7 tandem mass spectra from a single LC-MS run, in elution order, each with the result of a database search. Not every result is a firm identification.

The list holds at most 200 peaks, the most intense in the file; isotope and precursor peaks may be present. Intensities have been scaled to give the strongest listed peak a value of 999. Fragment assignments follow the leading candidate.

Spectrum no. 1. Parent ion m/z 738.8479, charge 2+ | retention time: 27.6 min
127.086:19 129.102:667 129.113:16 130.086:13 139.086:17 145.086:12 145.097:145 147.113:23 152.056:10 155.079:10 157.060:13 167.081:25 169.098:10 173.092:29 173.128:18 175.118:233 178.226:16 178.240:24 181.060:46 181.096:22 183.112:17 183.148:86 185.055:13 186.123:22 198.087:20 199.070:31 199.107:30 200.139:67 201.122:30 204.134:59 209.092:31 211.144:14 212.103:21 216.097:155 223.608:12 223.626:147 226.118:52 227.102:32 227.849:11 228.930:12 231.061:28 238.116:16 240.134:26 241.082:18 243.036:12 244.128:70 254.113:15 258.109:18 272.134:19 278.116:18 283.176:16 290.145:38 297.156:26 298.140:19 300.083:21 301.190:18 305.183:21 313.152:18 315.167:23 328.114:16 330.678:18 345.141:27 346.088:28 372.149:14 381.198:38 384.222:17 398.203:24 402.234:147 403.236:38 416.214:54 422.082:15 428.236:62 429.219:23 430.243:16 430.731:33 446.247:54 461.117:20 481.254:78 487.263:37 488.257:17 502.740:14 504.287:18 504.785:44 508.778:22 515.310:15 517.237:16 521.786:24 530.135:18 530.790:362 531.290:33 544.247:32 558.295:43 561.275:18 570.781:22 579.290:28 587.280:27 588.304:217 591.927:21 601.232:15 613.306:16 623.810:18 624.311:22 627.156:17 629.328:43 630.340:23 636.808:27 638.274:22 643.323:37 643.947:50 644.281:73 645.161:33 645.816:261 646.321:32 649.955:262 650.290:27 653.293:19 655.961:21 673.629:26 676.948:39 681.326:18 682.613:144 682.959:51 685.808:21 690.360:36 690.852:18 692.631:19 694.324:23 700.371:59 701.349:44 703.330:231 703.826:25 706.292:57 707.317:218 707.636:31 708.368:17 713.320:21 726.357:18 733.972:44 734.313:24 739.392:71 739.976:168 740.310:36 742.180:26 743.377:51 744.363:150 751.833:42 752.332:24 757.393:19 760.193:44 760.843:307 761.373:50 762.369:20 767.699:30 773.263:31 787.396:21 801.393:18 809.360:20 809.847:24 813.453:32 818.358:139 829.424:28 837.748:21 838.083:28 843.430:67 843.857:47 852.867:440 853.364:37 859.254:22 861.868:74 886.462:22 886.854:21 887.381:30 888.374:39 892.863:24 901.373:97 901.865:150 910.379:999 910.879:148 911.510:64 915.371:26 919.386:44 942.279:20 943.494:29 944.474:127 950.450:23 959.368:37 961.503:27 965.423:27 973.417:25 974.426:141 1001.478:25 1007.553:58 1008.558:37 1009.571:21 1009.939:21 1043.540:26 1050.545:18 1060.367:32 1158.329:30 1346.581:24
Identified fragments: 175.118 y1 +R, 430.243 y4 +PSA, 487.263 y5 +G, 558.295 y6 +A, 629.328 y7 +A, 315.167 y7^2+, 700.371 y8 +A, 813.453 y9 +L, 1007.553 y11 +PP, 504.287 y11^2+, 919.386 b9, 157.060 b2-H2O, 372.149 b4-H3PO4, 901.373 b9-H2O, 129.113 imm. R, 1008.558 y11 M+1
ID: SSQS[+79.9663]PPLAAAGPSAR [0.80]; alternatively S[+79.9663]SQSPPLAAAGPSAR [0.05]
The fragments leave the site open.

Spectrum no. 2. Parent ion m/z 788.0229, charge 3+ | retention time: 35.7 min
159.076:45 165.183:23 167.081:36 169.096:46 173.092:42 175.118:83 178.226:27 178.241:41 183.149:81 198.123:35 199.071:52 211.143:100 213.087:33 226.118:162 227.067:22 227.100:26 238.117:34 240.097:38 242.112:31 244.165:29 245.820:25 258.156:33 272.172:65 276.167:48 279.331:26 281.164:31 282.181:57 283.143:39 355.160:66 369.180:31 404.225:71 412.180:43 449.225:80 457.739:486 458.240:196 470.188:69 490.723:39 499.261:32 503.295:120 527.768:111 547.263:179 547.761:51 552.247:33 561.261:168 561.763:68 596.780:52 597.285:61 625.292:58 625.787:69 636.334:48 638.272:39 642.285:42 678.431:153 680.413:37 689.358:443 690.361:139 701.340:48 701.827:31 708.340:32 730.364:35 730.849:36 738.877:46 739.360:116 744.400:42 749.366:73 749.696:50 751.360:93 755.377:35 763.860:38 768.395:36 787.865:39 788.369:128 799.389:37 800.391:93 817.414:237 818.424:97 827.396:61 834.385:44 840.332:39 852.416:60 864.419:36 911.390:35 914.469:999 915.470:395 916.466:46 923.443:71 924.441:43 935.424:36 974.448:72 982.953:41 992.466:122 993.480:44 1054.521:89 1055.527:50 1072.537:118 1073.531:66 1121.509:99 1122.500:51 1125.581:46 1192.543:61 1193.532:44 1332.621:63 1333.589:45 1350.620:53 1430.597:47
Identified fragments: 175.118 y1 +R, 276.167 y2 +T, 404.225 y3 +Q, 503.295 y4 +V, 689.358 y6 +GE, 817.414 y7 +Q, 914.469 y8 +P, 457.739 y8^2+, 1072.537 y10 +GT, 211.143 b2 +LP, 282.181 b3 +A, 636.334 b6 +PQE, 751.360 b7 +D, 852.416 b8 +T, 923.443 b9 +A, 258.156 y2-H2O, 800.391 y7-NH3, 449.225 y8-NH3^2+, 499.261 y9-H2O^2+, 1054.521 y10-H2O, 527.768 y10-H2O^2+, 992.466 b10-H3PO4, 1121.509 b11-H3PO4, 1192.543 b12-H3PO4, 1350.620 b14-H3PO4, 1430.597 b14-H2O, 183.149 a2, 159.076 GT internal, 169.096 PA internal, 173.092 TA internal, 198.123 PQ-CO internal, 226.118 PQ internal, 355.160 PQE internal, 412.180 PQGE internal, 470.188 PQED internal, 458.240 y8^2+ M+1, 690.361 y6 M+1, 818.424 y7 M+1, 915.470 y8 M+1, 916.466 y8 M+2, 924.441 b9 M+1, 1055.527 y10-H2O M+1, 1073.531 y10 M+1
ID: LPAPQEDTAS[+79.9663]EAGTPQGEVQTR [0.95]
Modifications: phosphorylation on S10; Molecular formula: C94H153N28O41P; Theoretical neutral mass: 2361.0486 Da; Share of listed intensity explained: 64%

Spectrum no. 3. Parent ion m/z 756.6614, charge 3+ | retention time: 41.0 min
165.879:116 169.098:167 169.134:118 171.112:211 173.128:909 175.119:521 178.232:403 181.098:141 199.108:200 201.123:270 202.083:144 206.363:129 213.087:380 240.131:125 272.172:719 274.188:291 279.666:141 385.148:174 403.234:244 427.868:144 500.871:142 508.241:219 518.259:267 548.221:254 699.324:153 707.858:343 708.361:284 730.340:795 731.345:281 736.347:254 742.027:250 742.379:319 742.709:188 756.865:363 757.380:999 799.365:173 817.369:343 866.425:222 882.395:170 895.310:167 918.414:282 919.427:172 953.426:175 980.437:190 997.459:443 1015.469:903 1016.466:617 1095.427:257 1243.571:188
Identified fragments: 175.119 y1 +R, 274.188 y2 +V, 403.234 y3 +E, 518.259 y4 +D, 730.340 y6 +PD, 817.369 y7 +S, 918.414 y8 +T, 1015.469 y9 +P, 508.241 y9^2+, 201.123 b2 +SL, 895.310 b8, 1095.427 b10 +IS, 799.365 y7-H2O, 997.459 b10-H3PO4, 173.128 a2, 171.112 TP-CO internal, 181.098 TP-H2O internal, 199.108 TP internal, 202.083 SN internal, 213.087 PD internal, 731.345 y6 M+1, 1016.466 y9 M+1
ID: SLSNS[+79.9663]NPDISGTPTSPDDEVR [0.35]; alternatively SLSNSNPDISGT[+79.9663]PTSPDDEVR [0.25]; alternatively SLS[+79.9663]NSNPDISGTPTSPDDEVR [0.20]; alternatively SLSNSNPDIS[+79.9663]GTPTSPDDEVR [0.10]
The fragments leave the site open.

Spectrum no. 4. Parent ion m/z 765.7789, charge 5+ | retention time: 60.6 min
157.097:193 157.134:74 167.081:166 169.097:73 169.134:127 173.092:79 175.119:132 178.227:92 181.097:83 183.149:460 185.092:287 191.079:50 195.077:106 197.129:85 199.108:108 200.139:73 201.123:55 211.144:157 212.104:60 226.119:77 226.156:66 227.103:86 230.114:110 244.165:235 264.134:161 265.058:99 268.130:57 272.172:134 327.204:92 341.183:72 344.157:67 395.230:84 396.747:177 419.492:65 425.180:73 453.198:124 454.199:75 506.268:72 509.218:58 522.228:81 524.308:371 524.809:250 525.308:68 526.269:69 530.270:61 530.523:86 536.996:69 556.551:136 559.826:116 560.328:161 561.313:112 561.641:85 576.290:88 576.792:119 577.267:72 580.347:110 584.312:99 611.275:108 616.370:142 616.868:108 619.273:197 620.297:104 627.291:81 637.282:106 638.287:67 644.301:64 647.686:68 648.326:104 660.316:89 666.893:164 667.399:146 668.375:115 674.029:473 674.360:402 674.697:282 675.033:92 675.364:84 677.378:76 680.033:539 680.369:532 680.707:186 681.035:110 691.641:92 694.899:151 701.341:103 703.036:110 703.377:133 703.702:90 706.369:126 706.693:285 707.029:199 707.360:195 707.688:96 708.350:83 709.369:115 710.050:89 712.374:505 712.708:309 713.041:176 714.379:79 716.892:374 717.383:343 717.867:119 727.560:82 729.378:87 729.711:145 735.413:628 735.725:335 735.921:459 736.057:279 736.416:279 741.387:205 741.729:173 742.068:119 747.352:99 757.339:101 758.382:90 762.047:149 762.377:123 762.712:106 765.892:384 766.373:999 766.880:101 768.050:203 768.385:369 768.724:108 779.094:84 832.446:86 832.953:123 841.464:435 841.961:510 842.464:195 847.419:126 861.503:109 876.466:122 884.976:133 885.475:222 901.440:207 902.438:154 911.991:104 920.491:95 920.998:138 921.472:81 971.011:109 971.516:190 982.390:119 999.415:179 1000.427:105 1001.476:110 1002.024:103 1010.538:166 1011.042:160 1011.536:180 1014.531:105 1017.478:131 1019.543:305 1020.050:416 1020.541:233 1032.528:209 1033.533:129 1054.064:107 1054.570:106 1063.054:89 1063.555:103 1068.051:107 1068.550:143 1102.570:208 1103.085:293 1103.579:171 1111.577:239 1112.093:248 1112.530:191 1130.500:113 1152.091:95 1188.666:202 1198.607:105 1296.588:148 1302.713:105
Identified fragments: 175.119 y1 +R, 272.172 y2 +P, 396.747 y7^2+, 524.308 y10^2+ +PAS, 559.826 y11^2+ +A, 616.370 y12^2+ +L, 666.893 y13^2+ +T, 735.413 y14^2+ +H, 706.369 y20^3+, 1102.570 y21^2+ +S, 1001.476 b9, 1130.500 b10 +E, 861.503 y8-H2O, 832.446 y16-NH3^2+, 1198.607 y23-H2O^2+, 580.347 b6-H3PO4, 660.316 b6-H2O, 1032.528 b10-H3PO4, 1296.588 b12-H2O, 157.134 a2, 524.809 y10^2+ M+1, 525.308 y10^2+ M+2, 560.328 y11^2+ M+1, 616.868 y12^2+ M+1, 667.399 y13^2+ M+1, 735.921 y14^2+ M+1, 832.953 y16-NH3^2+ M+1, 1033.533 b10-H3PO4 M+1
ID: IAKTPS[+79.9663]PPEEPSPLPSPTAS[+79.9663]PNHTLAPASPAPVRPR [0.25]; alternatively IAKT[+79.9663]PSPPEEPSPLPSPTAS[+79.9663]PNHTLAPASPAPVRPR [0.20]; alternatively IAKTPS[+79.9663]PPEEPSPLPS[+79.9663]PTASPNHTLAPASPAPVRPR [0.15]; alternatively IAKT[+79.9663]PSPPEEPSPLPS[+79.9663]PTASPNHTLAPASPAPVRPR [0.10]; alternatively another sequence or form [0.30]
The fragments leave the site open.

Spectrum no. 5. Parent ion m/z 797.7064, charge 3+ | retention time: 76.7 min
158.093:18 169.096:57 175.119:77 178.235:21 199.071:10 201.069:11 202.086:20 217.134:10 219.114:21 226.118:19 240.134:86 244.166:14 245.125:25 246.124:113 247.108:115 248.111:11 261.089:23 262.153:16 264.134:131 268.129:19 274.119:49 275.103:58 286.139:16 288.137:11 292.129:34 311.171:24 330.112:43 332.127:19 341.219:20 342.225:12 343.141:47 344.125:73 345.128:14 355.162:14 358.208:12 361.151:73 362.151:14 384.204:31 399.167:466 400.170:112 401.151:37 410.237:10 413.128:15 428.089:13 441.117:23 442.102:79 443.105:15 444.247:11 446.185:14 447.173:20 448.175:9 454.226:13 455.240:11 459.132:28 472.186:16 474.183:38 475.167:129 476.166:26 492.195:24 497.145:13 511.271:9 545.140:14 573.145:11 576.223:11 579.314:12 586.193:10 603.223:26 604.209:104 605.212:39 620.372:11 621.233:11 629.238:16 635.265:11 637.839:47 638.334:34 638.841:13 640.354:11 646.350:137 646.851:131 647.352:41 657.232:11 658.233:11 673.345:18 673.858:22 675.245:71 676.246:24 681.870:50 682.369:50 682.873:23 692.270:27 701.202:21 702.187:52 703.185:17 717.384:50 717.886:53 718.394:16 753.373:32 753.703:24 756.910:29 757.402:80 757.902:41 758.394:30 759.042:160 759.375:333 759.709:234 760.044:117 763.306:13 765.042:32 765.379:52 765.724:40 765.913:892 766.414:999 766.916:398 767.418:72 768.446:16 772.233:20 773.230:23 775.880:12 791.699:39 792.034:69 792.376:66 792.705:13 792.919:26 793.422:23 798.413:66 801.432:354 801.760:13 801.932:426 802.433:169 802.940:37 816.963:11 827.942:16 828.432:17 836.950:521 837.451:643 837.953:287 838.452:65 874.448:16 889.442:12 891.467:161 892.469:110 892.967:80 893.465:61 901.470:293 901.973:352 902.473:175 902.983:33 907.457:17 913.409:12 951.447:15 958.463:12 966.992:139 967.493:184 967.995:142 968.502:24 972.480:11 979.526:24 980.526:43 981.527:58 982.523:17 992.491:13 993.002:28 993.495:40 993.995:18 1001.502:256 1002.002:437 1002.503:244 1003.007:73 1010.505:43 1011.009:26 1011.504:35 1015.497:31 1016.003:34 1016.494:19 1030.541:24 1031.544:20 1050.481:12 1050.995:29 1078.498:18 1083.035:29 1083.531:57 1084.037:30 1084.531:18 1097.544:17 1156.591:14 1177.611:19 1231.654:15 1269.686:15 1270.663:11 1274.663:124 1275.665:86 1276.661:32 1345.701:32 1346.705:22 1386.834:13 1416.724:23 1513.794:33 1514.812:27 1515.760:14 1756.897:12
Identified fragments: 175.119 y1 +R, 262.153 y2 +S, 891.467 y8, 646.350 y11^2+ +PFR, 681.870 y12^2+ +A, 717.384 y13^2+ +A, 765.913 y14^2+ +P, 801.432 y15^2+ +A, 836.950 y16^2+ +A, 901.470 y17^2+ +E, 966.992 y18^2+ +M, 1050.481 y19^2+ +S[+79.9663], 292.129 b2 +QY, 459.132 b3 +S[+79.9663], 158.093 y1-NH3, 245.125 y2-NH3, 358.208 y3-NH3, 874.448 y8-NH3, 1030.541 y9-NH3, 1177.611 y10-NH3, 1274.663 y11-NH3, 637.839 y11-NH3^2+, 1345.701 y12-NH3, 1416.724 y13-NH3, 1513.794 y14-NH3, 756.910 y14-H2O^2+, 757.402 y14-NH3^2+, 792.919 y15-NH3^2+, 827.942 y16-H2O^2+, 828.432 y16-NH3^2+, 1001.502 y19-H3PO4^2+, 1083.035 y20-H3PO4^2+, 274.119 b2-H2O, 275.103 b2-NH3, 361.151 b3-H3PO4, 441.117 b3-H2O, 442.102 b3-NH3, 492.195 b4-H3PO4, 573.145 b4-NH3, 621.233 b5-H3PO4, 701.202 b5-H2O, 702.187 b5-NH3, 692.270 b6-H3PO4, 772.233 b6-H2O, 763.306 b7-H3PO4, 264.134 a2, 765.042 precursor-H3PO4^3+, 791.699 precursor-H2O^3+, 792.034 precursor-NH3^3+, 169.096 AP internal, 240.134 AAP internal, 261.089 ME internal, 311.171 AAPA internal, 332.127 MEA internal, 428.089 S[+79.9663]ME internal, 640.354 PAAPFR internal, 362.151 b3-H3PO4 M+1, 443.105 b3-NH3 M+1, 646.851 y11^2+ M+1, 647.352 y11^2+ M+2, 682.369 y12^2+ M+1, 682.873 y12^2+ M+2, 703.185 b5-NH3 M+1, 717.886 y13^2+ M+1, 718.394 y13^2+ M+2, 757.902 y14-NH3^2+ M+1, 765.379 precursor-H3PO4^3+ M+1, 766.414 y14^2+ M+1, 766.916 y14^2+ M+2, 767.418 y14^2+ M+3, 793.422 y15-NH3^2+ M+1, 801.932 y15^2+ M+1, 802.433 y15^2+ M+2, 802.940 y15^2+ M+3, 837.451 y16^2+ M+1, 837.953 y16^2+ M+2, 838.452 y16^2+ M+3, 892.469 y8 M+1, 893.465 y8 M+2, 901.973 y17^2+ M+1, 902.473 y17^2+ M+2, 902.983 y17^2+ M+3, 967.493 y18^2+ M+1, 967.995 y18^2+ M+2, 968.502 y18^2+ M+3, 1002.002 y19-H3PO4^2+ M+1, 1002.503 y19-H3PO4^2+ M+2, 1003.007 y19-H3PO4^2+ M+3, 1031.544 y9-NH3 M+1, 1083.531 y20-H3PO4^2+ M+1, 1084.037 y20-H3PO4^2+ M+2, 1084.531 y20-H3PO4^2+ M+3, 1275.665 y11-NH3 M+1, 1276.661 y11-NH3 M+2, 1346.705 y12-NH3 M+1
ID: QYS[+79.9663]MEAAPAAPFRPSQGFLSR [0.99]
Modifications: phosphorylation on S3; Molecular formula: C103H156N29O33PS; Theoretical neutral mass: 2390.0879 Da; Share of listed intensity explained: 72%

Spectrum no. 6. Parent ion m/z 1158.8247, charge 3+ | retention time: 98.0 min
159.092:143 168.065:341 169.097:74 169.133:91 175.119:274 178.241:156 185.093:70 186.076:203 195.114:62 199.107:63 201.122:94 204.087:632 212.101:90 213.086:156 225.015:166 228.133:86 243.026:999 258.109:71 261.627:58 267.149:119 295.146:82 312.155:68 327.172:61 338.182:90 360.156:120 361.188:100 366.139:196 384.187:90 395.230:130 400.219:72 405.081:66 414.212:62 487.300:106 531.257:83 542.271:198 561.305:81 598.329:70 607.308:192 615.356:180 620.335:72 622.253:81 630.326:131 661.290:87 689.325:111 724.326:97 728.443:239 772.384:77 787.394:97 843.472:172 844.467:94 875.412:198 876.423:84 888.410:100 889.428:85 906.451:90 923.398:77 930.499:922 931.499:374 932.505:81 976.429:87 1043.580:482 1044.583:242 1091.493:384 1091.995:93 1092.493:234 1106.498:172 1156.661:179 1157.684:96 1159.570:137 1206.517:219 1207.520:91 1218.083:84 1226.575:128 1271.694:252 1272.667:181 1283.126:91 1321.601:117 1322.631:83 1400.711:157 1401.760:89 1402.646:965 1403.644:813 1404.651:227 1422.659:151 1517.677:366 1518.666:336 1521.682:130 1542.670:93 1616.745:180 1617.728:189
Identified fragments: no ion series assigned
ID: no confident match

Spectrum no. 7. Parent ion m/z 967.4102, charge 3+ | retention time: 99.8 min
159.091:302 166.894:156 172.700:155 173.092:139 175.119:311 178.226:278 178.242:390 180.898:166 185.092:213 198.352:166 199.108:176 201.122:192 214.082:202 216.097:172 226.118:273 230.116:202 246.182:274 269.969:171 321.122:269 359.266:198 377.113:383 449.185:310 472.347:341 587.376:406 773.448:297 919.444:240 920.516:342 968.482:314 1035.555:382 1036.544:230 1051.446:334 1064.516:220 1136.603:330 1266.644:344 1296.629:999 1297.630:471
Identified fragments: 246.182 y2 +VK, 359.266 y3 +L, 472.347 y4 +L, 587.376 y5 +D, 773.448 y6 +W, 920.516 y7 +F, 1035.555 y8 +D, 1136.603 y9 +T, 1296.629 y10 +C[+57.0215], 216.097 SQ internal, 377.113 C[+57.0215]TD internal, 449.185 DFW internal, 159.091 imm. W, 1297.630 y10 M+1
ID: QAC[+57.0215]S[+79.9663]PC[+57.0215]SSQSSSSGIC[+57.0215]TDFWDLLVK [0.50]; alternatively QAC[+57.0215]SPC[+57.0215]SS[+79.9663]QSSSSGIC[+57.0215]TDFWDLLVK [0.05]; alternatively QAC[+57.0215]SPC[+57.0215]SSQSSS[+79.9663]SGIC[+57.0215]TDFWDLLVK [0.05]; alternatively QAC[+57.0215]SPC[+57.0215]SSQSSSS[+79.9663]GIC[+57.0215]TDFWDLLVK [0.05]; alternatively another sequence or form [0.35]
The fragments leave the site open.

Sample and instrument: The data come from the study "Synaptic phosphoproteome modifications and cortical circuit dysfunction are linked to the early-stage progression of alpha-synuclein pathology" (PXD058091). Organism: Mus musculus. Recorded for this sample: strain: C57; material: sensorimotor cortex homogenate; treatment: monomeric alpha-synuclein (control); time: 3 months post-injection; extract: phosphopeptide enrichment (PolyMAC). Digestion enzyme: trypsin. Which instrument and fragmentation? Orbitrap Fusion Lumos and HCD.